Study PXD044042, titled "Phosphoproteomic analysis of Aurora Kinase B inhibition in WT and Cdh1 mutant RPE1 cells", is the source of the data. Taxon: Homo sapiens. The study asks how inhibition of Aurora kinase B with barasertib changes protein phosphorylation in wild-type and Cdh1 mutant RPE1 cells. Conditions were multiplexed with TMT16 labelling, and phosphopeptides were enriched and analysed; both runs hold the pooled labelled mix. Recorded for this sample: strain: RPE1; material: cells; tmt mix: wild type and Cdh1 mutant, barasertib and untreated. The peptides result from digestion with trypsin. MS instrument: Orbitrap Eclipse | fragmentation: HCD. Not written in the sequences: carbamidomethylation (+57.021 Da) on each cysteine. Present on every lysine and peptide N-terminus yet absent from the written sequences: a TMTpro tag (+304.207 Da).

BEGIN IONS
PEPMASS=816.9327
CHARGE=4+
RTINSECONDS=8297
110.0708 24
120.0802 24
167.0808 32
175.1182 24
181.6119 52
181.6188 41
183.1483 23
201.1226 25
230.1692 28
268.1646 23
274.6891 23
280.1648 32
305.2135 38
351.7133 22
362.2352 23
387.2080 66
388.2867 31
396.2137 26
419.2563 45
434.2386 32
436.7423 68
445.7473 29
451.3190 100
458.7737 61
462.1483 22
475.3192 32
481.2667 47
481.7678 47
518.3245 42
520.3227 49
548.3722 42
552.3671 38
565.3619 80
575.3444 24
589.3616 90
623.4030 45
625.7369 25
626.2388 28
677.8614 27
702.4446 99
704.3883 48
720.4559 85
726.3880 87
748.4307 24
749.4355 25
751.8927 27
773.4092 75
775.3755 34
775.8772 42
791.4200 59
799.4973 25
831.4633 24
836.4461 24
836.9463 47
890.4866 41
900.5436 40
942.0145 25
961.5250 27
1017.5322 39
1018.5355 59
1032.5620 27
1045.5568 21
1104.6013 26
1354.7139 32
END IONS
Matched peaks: imm. H = 110.0708 | PLG internal = 268.1646 | whole tag = 305.2135 | y4²⁺ = 351.7133 | b1 = 419.2563 | y1 = 451.3190 | b2 = 518.3245 | y3 = 565.3619 | b3 = 575.3444 | y10-H2O²⁺ = 677.8614 | b4 = 704.3883 | b5-H2O = 773.4092 | b5 = 791.4200 | y5 = 831.4633 | y13²⁺ = 836.4461 | y13²⁺ iso1 = 836.9463 | b6 = 890.4866 | b7 = 961.5250 | b8 = 1032.5620 | y7 = 1045.5568 | y10-H2O = 1354.7139
Best match: NVGESVAAALS(ph)PLGIEVDIDVEHGGK
Estimated confidence: 99%
Theoretical neutral mass: 3263.6936 Da
Mass error: +2.5 ppm
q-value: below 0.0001
Protein: Sequestosome-1 (SQSTM1, Q13501)
Position in protein: 239-264
Species: Homo sapiens
Order not fixed by the main ion series: A9-L13, G14-I19, D20-V21